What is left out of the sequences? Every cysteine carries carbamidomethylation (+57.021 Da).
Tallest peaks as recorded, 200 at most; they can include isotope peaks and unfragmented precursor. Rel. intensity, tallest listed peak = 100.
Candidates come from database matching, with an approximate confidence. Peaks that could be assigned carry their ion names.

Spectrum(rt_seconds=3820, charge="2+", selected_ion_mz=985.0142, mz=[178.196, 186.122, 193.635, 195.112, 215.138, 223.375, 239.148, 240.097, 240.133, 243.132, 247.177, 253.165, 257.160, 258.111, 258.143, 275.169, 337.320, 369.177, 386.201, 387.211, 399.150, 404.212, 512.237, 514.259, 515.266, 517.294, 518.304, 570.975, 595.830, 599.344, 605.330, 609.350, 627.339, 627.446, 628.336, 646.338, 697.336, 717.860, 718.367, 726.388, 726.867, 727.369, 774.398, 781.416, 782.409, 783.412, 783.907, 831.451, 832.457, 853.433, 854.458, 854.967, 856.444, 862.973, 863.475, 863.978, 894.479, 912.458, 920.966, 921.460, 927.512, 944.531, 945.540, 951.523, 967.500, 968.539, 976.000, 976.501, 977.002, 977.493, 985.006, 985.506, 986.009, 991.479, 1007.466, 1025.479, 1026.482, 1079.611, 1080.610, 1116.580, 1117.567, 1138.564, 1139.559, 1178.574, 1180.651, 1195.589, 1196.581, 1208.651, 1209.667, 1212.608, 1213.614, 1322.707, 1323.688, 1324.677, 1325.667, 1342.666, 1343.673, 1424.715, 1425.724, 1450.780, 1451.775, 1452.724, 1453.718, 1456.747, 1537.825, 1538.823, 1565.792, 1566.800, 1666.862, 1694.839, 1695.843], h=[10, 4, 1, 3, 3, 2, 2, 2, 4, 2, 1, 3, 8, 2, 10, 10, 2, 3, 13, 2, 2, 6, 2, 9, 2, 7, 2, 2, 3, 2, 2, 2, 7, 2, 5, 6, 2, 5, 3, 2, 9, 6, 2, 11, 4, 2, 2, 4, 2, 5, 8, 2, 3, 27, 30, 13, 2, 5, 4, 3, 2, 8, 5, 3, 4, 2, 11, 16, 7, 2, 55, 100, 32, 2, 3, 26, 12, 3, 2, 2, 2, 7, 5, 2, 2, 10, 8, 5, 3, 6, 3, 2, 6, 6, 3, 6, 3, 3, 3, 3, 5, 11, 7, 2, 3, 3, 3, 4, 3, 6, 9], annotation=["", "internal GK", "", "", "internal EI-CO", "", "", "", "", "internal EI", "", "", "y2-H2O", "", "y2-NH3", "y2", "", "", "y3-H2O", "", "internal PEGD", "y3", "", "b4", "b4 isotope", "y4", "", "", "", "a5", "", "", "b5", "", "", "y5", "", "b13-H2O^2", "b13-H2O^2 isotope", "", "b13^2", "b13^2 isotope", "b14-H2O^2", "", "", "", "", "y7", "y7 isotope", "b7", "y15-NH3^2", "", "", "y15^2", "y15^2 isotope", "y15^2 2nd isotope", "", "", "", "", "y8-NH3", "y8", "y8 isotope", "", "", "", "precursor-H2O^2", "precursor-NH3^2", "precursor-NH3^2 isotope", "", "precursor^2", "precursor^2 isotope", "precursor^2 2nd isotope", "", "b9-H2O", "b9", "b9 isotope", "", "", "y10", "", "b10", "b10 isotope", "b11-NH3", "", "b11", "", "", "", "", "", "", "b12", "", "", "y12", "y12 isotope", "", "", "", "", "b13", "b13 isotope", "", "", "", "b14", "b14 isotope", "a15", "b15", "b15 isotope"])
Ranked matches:
* EDLRLPEGDLGKEIEQK (prob. 99%)
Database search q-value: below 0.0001; Measured neutral mass: 1968.014 Da; Stretches of unproven order: E1-D2, L3-R4, P6-E7, G8-D9, Q16-K17

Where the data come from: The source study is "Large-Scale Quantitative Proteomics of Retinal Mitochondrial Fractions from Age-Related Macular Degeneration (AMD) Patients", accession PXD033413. Derived from Homo sapiens. Sample conditions: material: retinal pigment epithelium, organelle-enriched fraction; clinical group: early AMD (Minnesota Grading System stage 2). The proteins were cleaved with trypsin. The instrument was Orbitrap Fusion Lumos.